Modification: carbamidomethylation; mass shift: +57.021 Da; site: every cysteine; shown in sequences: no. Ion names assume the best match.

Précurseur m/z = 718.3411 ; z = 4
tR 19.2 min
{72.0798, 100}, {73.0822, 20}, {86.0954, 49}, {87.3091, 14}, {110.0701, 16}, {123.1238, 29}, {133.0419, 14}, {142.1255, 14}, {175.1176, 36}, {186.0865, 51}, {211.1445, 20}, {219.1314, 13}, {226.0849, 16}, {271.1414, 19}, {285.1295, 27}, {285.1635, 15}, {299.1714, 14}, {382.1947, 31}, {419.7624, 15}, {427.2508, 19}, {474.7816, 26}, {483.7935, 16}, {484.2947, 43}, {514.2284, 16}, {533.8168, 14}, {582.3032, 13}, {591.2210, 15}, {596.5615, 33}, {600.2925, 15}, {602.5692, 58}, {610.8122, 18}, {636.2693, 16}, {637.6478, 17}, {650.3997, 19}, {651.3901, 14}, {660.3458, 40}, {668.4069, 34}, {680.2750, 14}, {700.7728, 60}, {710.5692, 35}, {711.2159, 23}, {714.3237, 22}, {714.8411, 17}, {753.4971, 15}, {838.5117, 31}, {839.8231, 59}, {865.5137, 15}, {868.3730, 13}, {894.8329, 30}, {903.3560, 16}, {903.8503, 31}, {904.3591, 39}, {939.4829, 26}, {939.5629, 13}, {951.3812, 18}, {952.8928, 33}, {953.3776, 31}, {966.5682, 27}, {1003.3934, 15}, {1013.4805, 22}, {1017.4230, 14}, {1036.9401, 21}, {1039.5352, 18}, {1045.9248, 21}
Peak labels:
72.0798 → immonium V
700.7728 → y11++
602.5692 → y14+++
86.0954 → immonium L/I
904.3591 → y14++ iso2
175.1176 → y1
668.4069 → b6
952.8928 → y15++
903.8503 → y14++ iso1
838.5117 → b8
894.8329 → y14-NH3++
966.5682 → b9
474.7816 → b9-H2O++
73.0822 → immonium V iso1
650.3997 → b6-H2O
483.7935 → b9++
903.3560 → y14++
110.0701 → immonium H
419.7624 → b8++
1003.3934 → y8
299.1714 → int IGQ
651.3901 → b6-NH3
133.0419 → immonium C(cam)
Peptide call: IRPITSIGQVQNYMEHHCNNSTDR (prob. 90%)
Modified residues: only the fixed ones
Elemental formula: C118H188N40O40S2
Precursor error: +0.2 ppm
Explained intensity: 44%
Protein: Sperm acrosome associated 9 (SPACA9, F6V308)
Residues: 40-63
Species: Equus caballus
Neutral mass: 2869.335 Da
Residues whose order the peaks leave open: I1-S6, I7-G8, Q11-Y13, M14-H16, H17-D23

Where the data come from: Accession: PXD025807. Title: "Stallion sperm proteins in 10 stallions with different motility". The sample is from Equus caballus. Experimental condition: material: spermatozoa; method: reversed-phase UHPLC, positive ESI, Q-TOF, auto MS/MS, label-free. The digestion used trypsin. The method of fragmentation was CID.